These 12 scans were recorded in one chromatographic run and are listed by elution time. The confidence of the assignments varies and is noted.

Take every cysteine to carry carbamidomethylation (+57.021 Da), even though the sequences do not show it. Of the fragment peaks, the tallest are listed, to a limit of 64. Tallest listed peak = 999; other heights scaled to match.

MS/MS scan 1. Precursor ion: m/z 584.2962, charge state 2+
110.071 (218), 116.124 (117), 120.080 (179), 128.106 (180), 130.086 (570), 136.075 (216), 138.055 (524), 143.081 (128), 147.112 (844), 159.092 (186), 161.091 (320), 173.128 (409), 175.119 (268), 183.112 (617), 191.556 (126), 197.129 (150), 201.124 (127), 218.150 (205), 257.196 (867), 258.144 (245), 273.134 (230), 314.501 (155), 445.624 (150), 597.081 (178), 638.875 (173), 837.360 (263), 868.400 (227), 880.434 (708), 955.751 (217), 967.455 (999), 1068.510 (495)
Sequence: VTSPTEAEIAK with a sodium ion in place of a proton (+21.982 Da) (unlocalised)
Confidence: probable
Precursor neutral mass: 1166.578 Da
Interpreted peaks:
110.071 218 none
116.124 117 none
120.080 179 none
128.106 180 none
130.086 570 y1-NH3
136.075 216 none
138.055 524 none
143.081 128 none
147.112 844 y1
159.092 186 none
161.091 320 none
173.128 409 a2
175.119 268 none
183.112 617 b2-H2O
191.556 126 none
197.129 150 none
201.124 127 b2
218.150 205 y2
257.196 867 none
258.144 245 none
273.134 230 none
314.501 155 none
445.624 150 none
597.081 178 none
638.875 173 none
837.360 263 b8
868.400 227 none
880.434 708 y8
955.751 217 none
967.455 999 y9
1068.510 495 y10

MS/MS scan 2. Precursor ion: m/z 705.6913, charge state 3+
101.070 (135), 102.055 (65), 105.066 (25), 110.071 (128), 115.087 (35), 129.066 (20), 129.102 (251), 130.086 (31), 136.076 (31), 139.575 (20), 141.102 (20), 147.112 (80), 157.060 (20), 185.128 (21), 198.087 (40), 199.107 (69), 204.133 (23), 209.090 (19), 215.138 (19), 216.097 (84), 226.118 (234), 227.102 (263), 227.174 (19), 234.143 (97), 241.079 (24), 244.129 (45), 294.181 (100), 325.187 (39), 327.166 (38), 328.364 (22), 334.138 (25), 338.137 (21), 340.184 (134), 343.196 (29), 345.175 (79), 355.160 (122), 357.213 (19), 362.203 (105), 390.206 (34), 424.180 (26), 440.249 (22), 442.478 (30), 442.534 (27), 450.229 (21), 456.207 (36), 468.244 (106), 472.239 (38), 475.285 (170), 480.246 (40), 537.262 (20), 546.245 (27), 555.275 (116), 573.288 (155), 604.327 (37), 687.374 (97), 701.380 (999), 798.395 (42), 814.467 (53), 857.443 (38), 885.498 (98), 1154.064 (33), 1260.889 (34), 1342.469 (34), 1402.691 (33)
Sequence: DKVETPQESSQALPEIQSK as its M+1 isotope
Confidence: secure
Elemental formula: C89H148N24O35; Theoretical neutral mass: 2113.0539 Da; Intensity explained: 78%; Backbone bonds with an ion: 13 of 18; Precursor neutral mass: 2114.052 Da (M+1 peak)
Interpreted peaks:
101.070 135 imm(Q)
102.055 65 imm(E)
105.066 25 none
110.071 128 none
115.087 35 none
129.066 20 none
129.102 251 y1-H2O
130.086 31 y1-NH3
136.076 31 none
139.575 20 none
141.102 20 none
147.112 80 y1
157.060 20 none
185.128 21 int AL
198.087 40 int SQ-H2O
199.107 69 int TP
204.133 23 none
209.090 19 none
215.138 19 none
216.097 84 int SQ
226.118 234 b2-H2O
227.102 263 b2-NH3
227.174 19 none
234.143 97 y2
241.079 24 none
244.129 45 b2
294.181 100 none
325.187 39 b3-H2O
327.166 38 int TPQ
328.364 22 none
334.138 25 none
338.137 21 none
340.184 134 int LPE
343.196 29 b3
345.175 79 y3-NH3
355.160 122 int PQE
357.213 19 int KVE
362.203 105 y3
390.206 34 none
424.180 26 none
440.249 22 none
442.478 30 none
442.534 27 none
450.229 21 none
456.207 36 int ETPQ
468.244 106 int PEIQ
472.239 38 b4
475.285 170 y4
480.246 40 none
537.262 20 none
546.245 27 none
555.275 116 b5-H2O
573.288 155 b5
604.327 37 y5
687.374 97 none
701.380 999 y6
798.395 42 b7
814.467 53 y7
857.443 38 none
885.498 98 y8
1154.064 33 none
1260.889 34 none
1342.469 34 none
1402.691 33 none

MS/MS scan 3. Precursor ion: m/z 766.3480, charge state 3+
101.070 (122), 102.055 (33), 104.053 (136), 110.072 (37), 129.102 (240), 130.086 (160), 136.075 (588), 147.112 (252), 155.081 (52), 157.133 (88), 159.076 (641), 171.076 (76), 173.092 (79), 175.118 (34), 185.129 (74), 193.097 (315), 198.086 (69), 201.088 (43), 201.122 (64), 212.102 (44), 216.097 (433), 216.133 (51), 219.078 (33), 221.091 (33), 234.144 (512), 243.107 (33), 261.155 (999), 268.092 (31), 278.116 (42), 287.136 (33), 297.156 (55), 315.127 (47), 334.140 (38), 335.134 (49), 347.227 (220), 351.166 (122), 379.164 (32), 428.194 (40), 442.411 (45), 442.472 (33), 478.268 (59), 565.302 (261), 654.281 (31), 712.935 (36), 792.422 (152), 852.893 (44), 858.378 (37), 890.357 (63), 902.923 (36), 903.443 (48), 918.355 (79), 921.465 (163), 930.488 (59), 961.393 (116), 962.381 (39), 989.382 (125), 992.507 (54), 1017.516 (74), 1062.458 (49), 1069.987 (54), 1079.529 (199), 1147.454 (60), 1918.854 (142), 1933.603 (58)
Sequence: no confident match
Precursor neutral mass: 2296.022 Da

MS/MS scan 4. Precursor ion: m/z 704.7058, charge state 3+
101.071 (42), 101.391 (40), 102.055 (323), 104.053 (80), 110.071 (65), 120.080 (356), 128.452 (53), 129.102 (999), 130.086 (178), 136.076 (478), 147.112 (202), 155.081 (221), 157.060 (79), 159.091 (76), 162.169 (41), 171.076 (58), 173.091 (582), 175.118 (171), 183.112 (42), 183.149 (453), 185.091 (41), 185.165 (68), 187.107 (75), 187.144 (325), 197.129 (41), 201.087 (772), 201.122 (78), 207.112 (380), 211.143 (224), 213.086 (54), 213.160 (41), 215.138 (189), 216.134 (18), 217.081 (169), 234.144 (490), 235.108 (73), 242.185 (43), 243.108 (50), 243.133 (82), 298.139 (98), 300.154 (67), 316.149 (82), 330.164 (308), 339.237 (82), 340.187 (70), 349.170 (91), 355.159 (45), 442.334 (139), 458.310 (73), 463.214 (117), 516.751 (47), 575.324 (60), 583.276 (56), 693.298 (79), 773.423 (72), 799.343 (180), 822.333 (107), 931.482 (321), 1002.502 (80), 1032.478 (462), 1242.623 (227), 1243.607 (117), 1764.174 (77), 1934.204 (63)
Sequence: AEVSELLKPIPIETENN[Deamidated]SK
Confidence: secure
Elemental formula: C92H154N22O34; Theoretical neutral mass: 2111.0998 Da; Precursor error: -2.0 ppm; Intensity explained: 53%; Backbone bonds with an ion: 10 of 18; Precursor neutral mass: 2111.096 Da
Interpreted peaks:
101.071 42 none
101.391 40 none
102.055 323 imm(E)
104.053 80 none
110.071 65 none
120.080 356 none
128.452 53 none
129.102 999 y1-H2O
130.086 178 y1-NH3
136.076 478 none
147.112 202 y1
155.081 221 none
157.060 79 none
159.091 76 none
162.169 41 none
171.076 58 none
173.091 582 a2
175.118 171 none
183.112 42 none
183.149 453 none
185.091 41 none
185.165 68 none
187.107 75 none
187.144 325 none
197.129 41 none
201.087 772 b2
201.122 78 none
207.112 380 none
211.143 224 none
213.086 54 none
213.160 41 none
215.138 189 none
216.134 18 y2-H2O
217.081 169 none
234.144 490 y2
235.108 73 none
242.185 43 none
243.108 50 none
243.133 82 none
298.139 98 int EVS-H2O
300.154 67 b3
316.149 82 int EVS
330.164 308 int SEL
339.237 82 int LKP
340.187 70 int PIE
349.170 91 y3
355.159 45 none
442.334 139 none
458.310 73 none
463.214 117 y4
516.751 47 y9^2
575.324 60 none
583.276 56 none
693.298 79 y6
773.423 72 none
799.343 180 none
822.333 107 y7
931.482 321 b17-NH3^2
1002.502 80 none
1032.478 462 y9
1242.623 227 y11
1243.607 117 none
1764.174 77 none
1934.204 63 none

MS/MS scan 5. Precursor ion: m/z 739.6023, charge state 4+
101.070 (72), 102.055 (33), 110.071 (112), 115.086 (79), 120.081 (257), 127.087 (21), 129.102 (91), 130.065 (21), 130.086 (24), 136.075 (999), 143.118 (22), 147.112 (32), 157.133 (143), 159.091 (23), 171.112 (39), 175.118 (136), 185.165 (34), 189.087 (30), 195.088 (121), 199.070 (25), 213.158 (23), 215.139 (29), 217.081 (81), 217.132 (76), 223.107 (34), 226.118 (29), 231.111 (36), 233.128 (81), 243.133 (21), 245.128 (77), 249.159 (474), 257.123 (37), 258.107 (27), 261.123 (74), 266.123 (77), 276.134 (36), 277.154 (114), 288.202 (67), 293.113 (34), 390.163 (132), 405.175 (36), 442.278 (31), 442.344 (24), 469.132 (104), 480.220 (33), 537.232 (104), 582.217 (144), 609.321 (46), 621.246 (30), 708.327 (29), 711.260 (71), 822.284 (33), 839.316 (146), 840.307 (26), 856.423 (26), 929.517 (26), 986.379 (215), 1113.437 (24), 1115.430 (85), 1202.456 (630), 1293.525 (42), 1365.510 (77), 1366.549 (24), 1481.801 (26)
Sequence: GHAVDVEPQN[Deamidated]GEGTVYFVAQHGWELSK
Confidence: uncertain
Precursor neutral mass: 2954.380 Da
Interpreted peaks:
101.070 72 imm(Q)
102.055 33 imm(E)
110.071 112 imm(H)
115.086 79 none
120.081 257 imm(F)
127.087 21 none
129.102 91 y1-H2O
130.065 21 none
130.086 24 y1-NH3
136.075 999 imm(Y)
143.118 22 none
147.112 32 y1
157.133 143 none
159.091 23 imm(W)
171.112 39 none
175.118 136 none
185.165 34 none
189.087 30 none
195.088 121 b2
199.070 25 none
213.158 23 none
215.139 29 none
217.081 81 none
217.132 76 none
223.107 34 none
226.118 29 none
231.111 36 none
233.128 81 none
243.133 21 none
245.128 77 none
249.159 474 none
257.123 37 none
258.107 27 none
261.123 74 none
266.123 77 b3
276.134 36 none
277.154 114 none
288.202 67 none
293.113 34 none
390.163 132 none
405.175 36 none
442.278 31 none
442.344 24 none
469.132 104 none
480.220 33 b5
537.232 104 none
582.217 144 none
609.321 46 none
621.246 30 none
708.327 29 b7
711.260 71 none
822.284 33 none
839.316 146 none
840.307 26 none
856.423 26 y7
929.517 26 none
986.379 215 none
1113.437 24 none
1115.430 85 none
1202.456 630 none
1293.525 42 none
1365.510 77 none
1366.549 24 none
1481.801 26 none

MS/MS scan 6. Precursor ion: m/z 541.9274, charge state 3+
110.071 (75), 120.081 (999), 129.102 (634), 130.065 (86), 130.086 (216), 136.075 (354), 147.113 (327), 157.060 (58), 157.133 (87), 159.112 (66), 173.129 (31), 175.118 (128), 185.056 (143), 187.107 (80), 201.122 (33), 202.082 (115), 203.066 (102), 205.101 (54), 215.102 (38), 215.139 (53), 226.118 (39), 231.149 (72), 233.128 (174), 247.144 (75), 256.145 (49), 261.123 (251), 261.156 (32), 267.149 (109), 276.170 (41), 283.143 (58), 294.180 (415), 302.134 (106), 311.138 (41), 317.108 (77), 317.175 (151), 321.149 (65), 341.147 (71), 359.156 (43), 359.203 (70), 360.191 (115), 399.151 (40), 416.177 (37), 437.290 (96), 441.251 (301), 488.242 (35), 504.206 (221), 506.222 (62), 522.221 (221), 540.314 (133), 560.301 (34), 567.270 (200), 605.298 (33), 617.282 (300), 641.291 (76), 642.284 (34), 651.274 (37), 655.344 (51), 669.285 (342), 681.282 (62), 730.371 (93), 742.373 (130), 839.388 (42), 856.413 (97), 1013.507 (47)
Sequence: DDKYFVNSDVFFK
Confidence: secure
Elemental formula: C77H106N16O23; Theoretical neutral mass: 1622.7617 Da; Precursor error: -0.8 ppm; Intensity explained: 65%; Backbone bonds with an ion: 10 of 12; Precursor neutral mass: 1622.760 Da
Interpreted peaks:
110.071 75 none
120.081 999 imm(F)
129.102 634 y1-H2O
130.065 86 none
130.086 216 y1-NH3
136.075 354 imm(Y)
147.113 327 y1
157.060 58 none
157.133 87 none
159.112 66 none
173.129 31 none
175.118 128 none
185.056 143 none
187.107 80 int DV-CO
201.122 33 none
202.082 115 int NS
203.066 102 a2
205.101 54 none
215.102 38 int DV
215.139 53 none
226.118 39 none
231.149 72 none
233.128 174 none
247.144 75 int FV
256.145 49 none
261.123 251 none
261.156 32 none
267.149 109 none
276.170 41 y2-H2O
283.143 58 int YF-CO
294.180 415 y2
302.134 106 int SDV
311.138 41 int YF
317.108 77 int NSD
317.175 151 none
321.149 65 none
341.147 71 b3-H2O
359.156 43 b3
359.203 70 none
360.191 115 none
399.151 40 none
416.177 37 int VNSD
437.290 96 none
441.251 301 y3
488.242 35 none
504.206 221 b4-H2O
506.222 62 none
522.221 221 b4
540.314 133 y4
560.301 34 none
567.270 200 none
605.298 33 none
617.282 300 none
641.291 76 a5
642.284 34 none
651.274 37 b5-H2O
655.344 51 y5
669.285 342 b5
681.282 62 none
730.371 93 none
742.373 130 y6
839.388 42 y7-NH3
856.413 97 y7
1013.507 47 none

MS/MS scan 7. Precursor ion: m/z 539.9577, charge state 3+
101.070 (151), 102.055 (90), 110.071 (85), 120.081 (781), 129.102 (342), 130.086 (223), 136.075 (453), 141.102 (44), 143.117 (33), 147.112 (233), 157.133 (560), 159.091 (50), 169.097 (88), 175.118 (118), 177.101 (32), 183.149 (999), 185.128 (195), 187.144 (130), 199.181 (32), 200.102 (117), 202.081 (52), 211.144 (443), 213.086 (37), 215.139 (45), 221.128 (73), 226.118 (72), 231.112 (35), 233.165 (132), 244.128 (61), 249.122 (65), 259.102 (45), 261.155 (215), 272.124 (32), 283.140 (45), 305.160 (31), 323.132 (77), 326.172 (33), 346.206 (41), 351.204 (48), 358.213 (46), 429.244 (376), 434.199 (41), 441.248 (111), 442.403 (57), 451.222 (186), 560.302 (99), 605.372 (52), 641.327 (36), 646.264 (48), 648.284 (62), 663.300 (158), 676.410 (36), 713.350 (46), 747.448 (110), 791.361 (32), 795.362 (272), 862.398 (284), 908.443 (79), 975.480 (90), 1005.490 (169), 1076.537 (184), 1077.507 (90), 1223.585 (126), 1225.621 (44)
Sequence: LAPLFTIAQPDPANK with a sodium ion in place of a proton (+21.982 Da); the site is not settled
Confidence: probable
Precursor neutral mass: 1616.851 Da
Interpreted peaks:
101.070 151 imm(Q)
102.055 90 none
110.071 85 none
120.081 781 imm(F)
129.102 342 y1-H2O
130.086 223 y1-NH3
136.075 453 none
141.102 44 none
143.117 33 none
147.112 233 y1
157.133 560 a2
159.091 50 none
169.097 88 none
175.118 118 none
177.101 32 none
183.149 999 none
185.128 195 b2
187.144 130 none
199.181 32 none
200.102 117 none
202.081 52 none
211.144 443 none
213.086 37 none
215.139 45 none
221.128 73 none
226.118 72 none
231.112 35 none
233.165 132 none
244.128 61 y2-NH3
249.122 65 none
259.102 45 none
261.155 215 y2
272.124 32 none
283.140 45 int PAN
305.160 31 none
323.132 77 none
326.172 33 none
346.206 41 none
351.204 48 none
358.213 46 int PLF
429.244 376 y4
434.199 41 none
441.248 111 none
442.403 57 none
451.222 186 none
560.302 99 none
605.372 52 none
641.327 36 none
646.264 48 none
648.284 62 none
663.300 158 y6
676.410 36 none
713.350 46 none
747.448 110 none
791.361 32 y7
795.362 272 none
862.398 284 y8
908.443 79 none
975.480 90 y9
1005.490 169 none
1076.537 184 y10
1077.507 90 none
1223.585 126 y11
1225.621 44 none

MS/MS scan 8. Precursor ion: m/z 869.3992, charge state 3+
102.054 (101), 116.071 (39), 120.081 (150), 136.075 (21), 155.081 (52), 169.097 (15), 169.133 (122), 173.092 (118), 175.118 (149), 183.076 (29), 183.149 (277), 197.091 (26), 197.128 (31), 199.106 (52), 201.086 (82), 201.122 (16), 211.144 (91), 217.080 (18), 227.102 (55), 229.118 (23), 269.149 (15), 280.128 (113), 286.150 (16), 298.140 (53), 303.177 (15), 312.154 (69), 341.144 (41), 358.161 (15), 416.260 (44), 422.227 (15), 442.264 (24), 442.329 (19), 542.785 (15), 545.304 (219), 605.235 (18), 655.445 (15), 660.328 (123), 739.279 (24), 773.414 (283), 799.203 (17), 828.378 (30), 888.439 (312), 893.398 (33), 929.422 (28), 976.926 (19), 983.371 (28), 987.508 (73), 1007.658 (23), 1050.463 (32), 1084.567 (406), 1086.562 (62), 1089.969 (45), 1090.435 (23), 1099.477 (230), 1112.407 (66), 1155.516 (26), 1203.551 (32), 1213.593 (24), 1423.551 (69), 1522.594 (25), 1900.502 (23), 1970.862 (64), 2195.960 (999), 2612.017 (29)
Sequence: EAPLPENAEGFSEEPVDIDELQR plus a sodium ion in place of a proton (+21.982 Da), site not determined
Confidence: probable
Precursor neutral mass: 2605.176 Da
Interpreted peaks:
102.054 101 a1
116.071 39 none
120.081 150 imm(F)
136.075 21 none
155.081 52 none
169.097 15 int AP
169.133 122 int PV-CO
173.092 118 a2
175.118 149 y1
183.076 29 b2-H2O
183.149 277 int PL-CO
197.091 26 none
197.128 31 int PV
199.106 52 int PE-CO
201.086 82 b2
201.122 16 int DI-CO
211.144 91 int PL
217.080 18 none
227.102 55 int PE
229.118 23 int DI
269.149 15 none
280.128 113 b3-H2O
286.150 16 y2-NH3
298.140 53 b3
303.177 15 y2
312.154 69 int PVD
341.144 41 int PEN
358.161 15 int IDE
416.260 44 y3
422.227 15 none
442.264 24 none
442.329 19 none
542.785 15 y9^2
545.304 219 y4
605.235 18 none
655.445 15 none
660.328 123 y5
739.279 24 none
773.414 283 y6
799.203 17 none
828.378 30 y14^2
888.439 312 y7
893.398 33 none
929.422 28 none
976.926 19 y17-NH3^2
983.371 28 none
987.508 73 y8
1007.658 23 none
1050.463 32 none
1084.567 406 y9
1086.562 62 none
1089.969 45 y19-NH3^2
1090.435 23 none
1099.477 230 none
1112.407 66 none
1155.516 26 none
1203.551 32 y21^2
1213.593 24 y10
1423.551 69 none
1522.594 25 none
1900.502 23 none
1970.862 64 none
2195.960 999 y19
2612.017 29 none

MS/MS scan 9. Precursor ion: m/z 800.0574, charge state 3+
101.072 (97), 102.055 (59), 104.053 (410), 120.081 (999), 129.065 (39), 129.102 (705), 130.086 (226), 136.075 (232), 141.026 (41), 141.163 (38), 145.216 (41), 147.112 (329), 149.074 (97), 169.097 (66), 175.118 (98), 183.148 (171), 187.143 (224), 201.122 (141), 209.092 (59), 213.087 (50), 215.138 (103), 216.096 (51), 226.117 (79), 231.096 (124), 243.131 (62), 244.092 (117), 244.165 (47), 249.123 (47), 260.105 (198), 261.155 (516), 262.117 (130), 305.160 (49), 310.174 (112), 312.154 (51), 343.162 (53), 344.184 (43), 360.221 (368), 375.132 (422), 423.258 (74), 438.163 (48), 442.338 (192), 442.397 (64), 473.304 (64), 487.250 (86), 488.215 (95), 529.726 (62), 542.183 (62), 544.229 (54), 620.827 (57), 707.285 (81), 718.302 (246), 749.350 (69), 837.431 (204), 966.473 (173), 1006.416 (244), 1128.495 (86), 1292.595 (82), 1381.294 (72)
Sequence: MQDITEISSVFNNSQNDIVNK as its M+2 isotope
Confidence: probable
Elemental formula: C100H162N28O38S; Theoretical neutral mass: 2395.1326 Da; Intensity explained: 66%; Backbone bonds with an ion: 8 of 20; Precursor neutral mass: 2397.150 Da (M+2 peak)
Interpreted peaks:
101.072 97 imm(Q)
102.055 59 imm(E)
104.053 410 imm(M)
120.081 999 imm(F)
129.065 39 none
129.102 705 y1-H2O
130.086 226 y1-NH3
136.075 232 none
141.026 41 none
141.163 38 none
145.216 41 none
147.112 329 y1
149.074 97 none
169.097 66 none
175.118 98 none
183.148 171 none
187.143 224 int IT-CO
201.122 141 int IS
209.092 59 none
213.087 50 int TE-H2O
215.138 103 int IT
216.096 51 int SQ
226.117 79 none
231.096 124 int TE
243.131 62 int EI
244.092 117 int QD
244.165 47 none
249.123 47 none
260.105 198 b2
261.155 516 y2
262.117 130 int FN
305.160 49 none
310.174 112 none
312.154 51 none
343.162 53 int NDI
344.184 43 none
360.221 368 y3
375.132 422 b3
423.258 74 none
438.163 48 none
442.338 192 none
442.397 64 none
473.304 64 y4
487.250 86 none
488.215 95 b4
529.726 62 none
542.183 62 none
544.229 54 none
620.827 57 none
707.285 81 none
718.302 246 b6
749.350 69 none
837.431 204 none
966.473 173 none
1006.416 244 none
1128.495 86 none
1292.595 82 none
1381.294 72 none

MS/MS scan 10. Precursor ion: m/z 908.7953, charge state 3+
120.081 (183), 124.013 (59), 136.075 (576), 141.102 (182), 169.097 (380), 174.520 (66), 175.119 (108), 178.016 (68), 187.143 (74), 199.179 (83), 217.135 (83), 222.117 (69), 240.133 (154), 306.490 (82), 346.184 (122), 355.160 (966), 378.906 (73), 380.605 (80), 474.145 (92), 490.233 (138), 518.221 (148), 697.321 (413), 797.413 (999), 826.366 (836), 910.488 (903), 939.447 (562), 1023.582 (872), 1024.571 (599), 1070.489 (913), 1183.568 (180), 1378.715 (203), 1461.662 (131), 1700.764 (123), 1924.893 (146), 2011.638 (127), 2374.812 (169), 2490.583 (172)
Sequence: SIIRDPDIIPAADYIMIESTYGNR as its M+1 isotope
Confidence: probable
Elemental formula: C120H191N31O39S; Theoretical neutral mass: 2722.3636 Da; Intensity explained: 77%; Backbone bonds with an ion: 11 of 23; Precursor neutral mass: 2723.364 Da (M+1 peak)
Interpreted peaks:
120.081 183 none
124.013 59 none
136.075 576 imm(Y)
141.102 182 int PA-CO
169.097 380 int PA
174.520 66 none
175.119 108 y1
178.016 68 none
187.143 74 none
199.179 83 none
217.135 83 none
222.117 69 none
240.133 154 int PAA
306.490 82 none
346.184 122 y3
355.160 966 int PAAD
378.906 73 none
380.605 80 none
474.145 92 none
490.233 138 none
518.221 148 int PAADY
697.321 413 y6
797.413 999 b7
826.366 836 y7
910.488 903 b8
939.447 562 y8
1023.582 872 b9
1024.571 599 none
1070.489 913 y9
1183.568 180 y10
1378.715 203 none
1461.662 131 y12
1700.764 123 y15
1924.893 146 none
2011.638 127 none
2374.812 169 none
2490.583 172 none

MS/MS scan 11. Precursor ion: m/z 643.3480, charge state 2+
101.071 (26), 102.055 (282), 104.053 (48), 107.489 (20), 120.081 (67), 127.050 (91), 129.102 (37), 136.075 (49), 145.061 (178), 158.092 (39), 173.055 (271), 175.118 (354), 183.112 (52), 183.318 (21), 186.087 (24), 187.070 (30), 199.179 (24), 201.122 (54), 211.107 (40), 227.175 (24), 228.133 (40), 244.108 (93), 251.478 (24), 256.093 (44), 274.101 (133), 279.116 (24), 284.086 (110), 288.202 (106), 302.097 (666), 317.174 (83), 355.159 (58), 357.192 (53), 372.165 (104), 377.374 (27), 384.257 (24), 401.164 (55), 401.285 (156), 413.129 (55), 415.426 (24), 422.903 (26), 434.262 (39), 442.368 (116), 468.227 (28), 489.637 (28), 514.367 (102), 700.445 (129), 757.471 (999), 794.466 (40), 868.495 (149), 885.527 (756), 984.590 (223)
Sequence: N[Deamidated]GEVQGWILLR
Confidence: secure
Elemental formula: C58H92N16O17; Theoretical neutral mass: 1284.6826 Da; Precursor error: -0.9 ppm; Intensity explained: 82%; Backbone bonds with an ion: 9 of 10; Precursor neutral mass: 1284.681 Da
Interpreted peaks:
101.071 26 imm(Q)
102.055 282 imm(E)
104.053 48 none
107.489 20 none
120.081 67 none
127.050 91 none
129.102 37 none
136.075 49 none
145.061 178 a2
158.092 39 y1-NH3
173.055 271 b2
175.118 354 y1
183.112 52 none
183.318 21 none
186.087 24 int QG
187.070 30 int GE
199.179 24 int IL-CO
201.122 54 none
211.107 40 none
227.175 24 int IL
228.133 40 int VQ
244.108 93 int GW
251.478 24 none
256.093 44 none
274.101 133 a3
279.116 24 none
284.086 110 b3-H2O
288.202 106 y2
302.097 666 b3
317.174 83 none
355.159 58 none
357.192 53 int GWI
372.165 104 int QGW
377.374 27 none
384.257 24 y3-NH3
401.164 55 b4
401.285 156 y3
413.129 55 none
415.426 24 none
422.903 26 none
434.262 39 none
442.368 116 none
468.227 28 none
489.637 28 none
514.367 102 y4
700.445 129 y5
757.471 999 y6
794.466 40 none
868.495 149 y7-NH3
885.527 756 y7
984.590 223 y8

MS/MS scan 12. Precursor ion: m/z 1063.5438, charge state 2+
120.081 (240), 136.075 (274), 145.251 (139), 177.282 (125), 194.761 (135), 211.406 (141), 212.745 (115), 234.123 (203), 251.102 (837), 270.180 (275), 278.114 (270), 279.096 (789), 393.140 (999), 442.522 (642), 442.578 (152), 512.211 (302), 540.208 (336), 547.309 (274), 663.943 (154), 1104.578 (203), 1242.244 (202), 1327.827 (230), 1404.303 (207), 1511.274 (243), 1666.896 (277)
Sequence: DYNFIGVIVTNENVTLADK as its M+1 isotope
Confidence: uncertain
Precursor neutral mass: 2125.073 Da (M+1 peak)
Interpreted peaks:
120.081 240 imm(F)
136.075 274 imm(Y)
145.251 139 none
177.282 125 none
194.761 135 none
211.406 141 none
212.745 115 none
234.123 203 none
251.102 837 a2
270.180 275 int IGV
278.114 270 int YN
279.096 789 b2
393.140 999 b3
442.522 642 none
442.578 152 none
512.211 302 a4
540.208 336 b4
547.309 274 y5
663.943 154 none
1104.578 203 b10-H2O
1242.244 202 none
1327.827 230 none
1404.303 207 none
1511.274 243 none
1666.896 277 none

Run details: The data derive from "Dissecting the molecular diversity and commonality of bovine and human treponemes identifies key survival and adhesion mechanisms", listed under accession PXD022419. Sample details: material: cell pellet. Digest: trypsin. Measurements were performed with Q Exactive as the instrument.